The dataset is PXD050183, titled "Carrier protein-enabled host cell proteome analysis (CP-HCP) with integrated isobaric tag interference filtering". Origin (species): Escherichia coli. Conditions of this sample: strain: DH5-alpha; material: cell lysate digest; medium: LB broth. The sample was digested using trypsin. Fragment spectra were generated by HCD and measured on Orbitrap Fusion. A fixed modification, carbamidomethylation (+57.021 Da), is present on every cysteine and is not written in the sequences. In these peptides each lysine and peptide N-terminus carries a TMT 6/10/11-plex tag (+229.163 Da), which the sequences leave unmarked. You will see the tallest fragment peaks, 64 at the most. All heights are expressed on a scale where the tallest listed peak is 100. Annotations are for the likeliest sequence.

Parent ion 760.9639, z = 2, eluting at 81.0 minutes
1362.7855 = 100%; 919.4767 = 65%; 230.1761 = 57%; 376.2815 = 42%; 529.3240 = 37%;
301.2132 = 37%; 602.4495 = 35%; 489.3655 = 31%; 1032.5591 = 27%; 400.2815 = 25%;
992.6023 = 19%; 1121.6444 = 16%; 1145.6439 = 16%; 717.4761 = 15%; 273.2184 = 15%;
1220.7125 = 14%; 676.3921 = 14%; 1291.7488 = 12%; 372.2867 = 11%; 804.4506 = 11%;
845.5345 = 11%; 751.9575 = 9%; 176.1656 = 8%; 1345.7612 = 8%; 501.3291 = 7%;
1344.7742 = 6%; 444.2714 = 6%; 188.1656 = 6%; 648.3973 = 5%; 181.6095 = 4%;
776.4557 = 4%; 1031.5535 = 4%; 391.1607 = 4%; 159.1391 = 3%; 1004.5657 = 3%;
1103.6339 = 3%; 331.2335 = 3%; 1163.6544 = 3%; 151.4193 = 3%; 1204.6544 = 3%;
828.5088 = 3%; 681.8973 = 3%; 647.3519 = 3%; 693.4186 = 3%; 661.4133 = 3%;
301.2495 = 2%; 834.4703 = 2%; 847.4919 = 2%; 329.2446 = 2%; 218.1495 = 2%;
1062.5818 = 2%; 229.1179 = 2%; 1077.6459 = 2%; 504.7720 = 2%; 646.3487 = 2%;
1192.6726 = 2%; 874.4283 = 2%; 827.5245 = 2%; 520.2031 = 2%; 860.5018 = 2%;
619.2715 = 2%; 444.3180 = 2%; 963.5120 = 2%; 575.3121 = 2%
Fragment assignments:
ion	m/z
y1	376.2815
y2	489.3655
y3	602.4495
y4	717.4761
y5	845.5345
y6	992.6023
y7	1121.6444
y8	1220.7125
b1	301.2132
b2	400.2815
b3	529.3240
b4	676.3921
b5	804.4506
b6	919.4767
b7	1032.5591
b8	1145.6439
y5-H2O	827.5245
y5-NH3	828.5088
y7-H2O	1103.6339
a1	273.2184
a2	372.2867
a3	501.3291
a4	648.3973
a5	776.4557
a7	1004.5657
prec-H2O++	751.9575
internal VE	229.1179
internal FQD	391.1607
Proposed peptide: AVEFQDILK
Est. probability: 0.99
Also possible: none in contention
PTMs: only the fixed ones | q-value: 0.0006 | Taxon: Escherichia coli | Observed mass: 1519.913 Da | Order not shown by the fragments: none